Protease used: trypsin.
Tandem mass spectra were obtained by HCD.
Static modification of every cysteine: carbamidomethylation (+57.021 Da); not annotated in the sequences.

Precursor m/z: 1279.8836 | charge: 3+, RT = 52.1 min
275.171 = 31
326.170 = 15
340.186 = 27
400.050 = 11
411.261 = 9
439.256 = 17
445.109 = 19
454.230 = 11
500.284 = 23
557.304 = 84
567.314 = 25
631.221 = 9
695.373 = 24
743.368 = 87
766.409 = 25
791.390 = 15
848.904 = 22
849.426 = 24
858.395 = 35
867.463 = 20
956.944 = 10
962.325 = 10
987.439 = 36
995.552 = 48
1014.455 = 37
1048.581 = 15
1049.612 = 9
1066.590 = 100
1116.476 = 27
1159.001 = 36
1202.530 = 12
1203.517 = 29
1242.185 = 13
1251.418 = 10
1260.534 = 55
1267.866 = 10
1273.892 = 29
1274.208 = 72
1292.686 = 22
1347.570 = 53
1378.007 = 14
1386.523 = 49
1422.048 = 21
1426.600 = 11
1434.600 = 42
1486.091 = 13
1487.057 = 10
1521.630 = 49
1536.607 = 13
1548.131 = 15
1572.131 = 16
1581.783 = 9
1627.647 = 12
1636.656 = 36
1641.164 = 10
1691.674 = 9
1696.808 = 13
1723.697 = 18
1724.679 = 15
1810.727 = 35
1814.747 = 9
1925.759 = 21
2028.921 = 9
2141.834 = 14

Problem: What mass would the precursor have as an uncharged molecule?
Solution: Evaluating 3 × (m/z − 1.00728) gives 3836.629 Da.

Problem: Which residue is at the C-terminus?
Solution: K, that is, lysine.

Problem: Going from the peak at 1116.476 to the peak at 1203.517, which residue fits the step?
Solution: The gap comes to 87.041. The residue that fits is serine (S), residue mass 87.032.

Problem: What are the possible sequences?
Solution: LPEVQQATKAPESSDDSEDSSDSSSGSEEDGEGPQGAK (near certain)

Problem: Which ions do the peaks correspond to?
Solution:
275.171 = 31 y3
326.170 = 15 int(PEV)
340.186 = 27 b3
400.050 = 11 unknown
411.261 = 9 a4
439.256 = 17 b4
445.109 = 19 unknown
454.230 = 11 int(PEVQ)
500.284 = 23 y5
557.304 = 84 y6
567.314 = 25 b5
631.221 = 9 int(PESSDD)
695.373 = 24 b6
743.368 = 87 y8
766.409 = 25 b7
791.390 = 15 b15^2+
848.904 = 22 b16^2+
849.426 = 24 unknown
858.395 = 35 y9
867.463 = 20 b8
956.944 = 10 b18^2+
962.325 = 10 unknown
987.439 = 36 y10
995.552 = 48 b9
1014.455 = 37 b19^2+
1048.581 = 15 b10-18
1049.612 = 9 unknown
1066.590 = 100 b10
1116.476 = 27 y11
1159.001 = 36 b22^2+
1202.530 = 12 unknown
1203.517 = 29 y12
1242.185 = 13 y37^3+
1251.418 = 10 unknown
1260.534 = 55 y13
1267.866 = 10 unknown
1273.892 = 29 unknown
1274.208 = 72 precursor-17^3+
1292.686 = 22 b12
1347.570 = 53 y14
1378.007 = 14 y28-17^2+
1386.523 = 49 y28^2+
1422.048 = 21 y29^2+
1426.600 = 11 unknown
1434.600 = 42 y15
1486.091 = 13 y30^2+
1487.057 = 10 unknown
1521.630 = 49 y16
1536.607 = 13 y31^2+
1548.131 = 15 b30^2+
1572.131 = 16 y32^2+
1581.783 = 9 b15
1627.647 = 12 y33-17^2+
1636.656 = 36 y17
1641.164 = 10 b32^2+
1691.674 = 9 y34-17^2+
1696.808 = 13 b16
1723.697 = 18 y18
1724.679 = 15 unknown
1810.727 = 35 y19
1814.747 = 9 unknown
1925.759 = 21 y20
2028.921 = 9 unknown
2141.834 = 14 y22